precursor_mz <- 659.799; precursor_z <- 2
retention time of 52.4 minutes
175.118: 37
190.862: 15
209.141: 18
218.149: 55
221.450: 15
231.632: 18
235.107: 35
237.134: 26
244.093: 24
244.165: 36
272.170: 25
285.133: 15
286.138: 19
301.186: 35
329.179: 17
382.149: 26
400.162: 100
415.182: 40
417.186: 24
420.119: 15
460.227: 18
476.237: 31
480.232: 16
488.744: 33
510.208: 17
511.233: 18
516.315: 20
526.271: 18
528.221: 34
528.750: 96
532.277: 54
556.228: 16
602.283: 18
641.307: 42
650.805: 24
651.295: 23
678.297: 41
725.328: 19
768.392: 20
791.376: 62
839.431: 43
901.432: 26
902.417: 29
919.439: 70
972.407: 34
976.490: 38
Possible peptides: {"DFHQLSDEEAK": "firm"}
Mods: none; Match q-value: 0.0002; Neutral mass: 1317.583 Da; Order taken from the database: S6-D7, A10-K11
Peak identities: 400.16 = b3; 528.75 = y9++; 919.44 = y8; 791.38 = y7; 218.15 = y2; 641.31 = b5; 678.30 = y6; 235.11 = a2; 528.22 = b4; 972.41 = b8; 476.24 = y4; 902.42 = y8-NH3; 901.43 = y8-H2O; 382.15 = b3-H2O; 650.81 = precursor-H2O++; 651.30 = precursor-NH3++; 602.28 = y10++; 460.23 = y8++; 329.18 = y3-H2O; 510.21 = b4-H2O; 285.13 = internal FH

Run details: Origin (species): Aquifex aeolicus. Cells lysed, total soluble and membrane proteins solubilised in 5% SDS, trypsin digested on S-Trap micro columns; nano-LC C18 (EASY-spray) on Q Exactive Plus, top-10 data-dependent acquisition, Proteome Discoverer/Sequest search. The sample: strain: VF5; material: cells; medium: SME mineral medium with thiosulfate under H2/CO2; time: late exponential phase; extract: total protein extract (5% SDS), S-Trap digestion. The protease used was trypsin. The technique used to fragment the peptides was HCD.